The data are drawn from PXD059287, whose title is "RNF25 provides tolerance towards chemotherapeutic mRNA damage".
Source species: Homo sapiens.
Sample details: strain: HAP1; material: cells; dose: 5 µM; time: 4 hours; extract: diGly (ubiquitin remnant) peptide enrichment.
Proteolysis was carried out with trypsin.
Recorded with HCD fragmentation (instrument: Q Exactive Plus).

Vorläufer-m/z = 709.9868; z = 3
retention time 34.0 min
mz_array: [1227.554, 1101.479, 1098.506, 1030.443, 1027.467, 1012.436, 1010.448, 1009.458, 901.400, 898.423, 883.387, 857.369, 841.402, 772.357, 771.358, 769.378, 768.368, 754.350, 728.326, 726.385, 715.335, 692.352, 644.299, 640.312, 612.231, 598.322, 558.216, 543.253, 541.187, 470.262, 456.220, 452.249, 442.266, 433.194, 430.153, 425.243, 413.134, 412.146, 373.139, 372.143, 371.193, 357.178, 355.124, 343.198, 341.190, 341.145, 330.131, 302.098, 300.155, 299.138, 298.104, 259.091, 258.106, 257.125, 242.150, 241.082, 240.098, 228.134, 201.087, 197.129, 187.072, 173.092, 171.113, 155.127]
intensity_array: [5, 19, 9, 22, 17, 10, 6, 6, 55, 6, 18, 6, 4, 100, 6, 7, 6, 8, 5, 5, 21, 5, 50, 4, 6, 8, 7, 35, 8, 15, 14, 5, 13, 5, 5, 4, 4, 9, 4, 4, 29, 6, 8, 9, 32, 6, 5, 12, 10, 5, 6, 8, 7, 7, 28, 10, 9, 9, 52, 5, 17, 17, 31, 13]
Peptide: GLAEVQQDGEAEEGATSDGEK[+8.0142] (0.99)
PTMs: a heavy SILAC label on K21
Chemical formula: C78[13C]6H134N22[15N]2O40
Monoisotopic mass: 2126.9331 Da
Share of listed intensity explained: 87%
Backbone bonds with an ion: 18 of 20
Protein match: A-kinase anchor protein 12 (AKAP12, Q02952)
Residues: 582-602
Organism: Homo sapiens
Neutral mass: 2126.939 Da
Order not shown by the fragments: G1-L2, G19-E20
Fragment matches:
155.13  y1
171.11  b2
173.09  internal-AT
187.07  internal-GE
201.09  internal-AE
228.13  internal-VQ
240.10  internal-GEA-H2O
241.08  internal-EE-H2O
242.15  b3
257.13  internal-QQ
258.11  internal-GEA
259.09  internal-EE
300.16  internal-AEV
302.10  internal-DGE
330.13  internal-EAE
341.19  y3
343.20  a4
357.18  internal-EVQ
371.19  b4
373.14  internal-DGEA
442.27  a5
452.25  b5-H2O
456.22  y4
470.26  b5
543.25  y5
598.32  b6
644.30  y6
715.34  y7
726.39  b7
754.35  y8-H2O
772.36  y8
841.40  b8
883.39  y9-H2O
898.42  b9
901.40  y9
1009.46  b10-H2O
1010.45  b10-NH3
1012.44  y10-H2O
1027.47  b10
1030.44  y10
1098.51  b11
1101.48  y11
1227.55  b12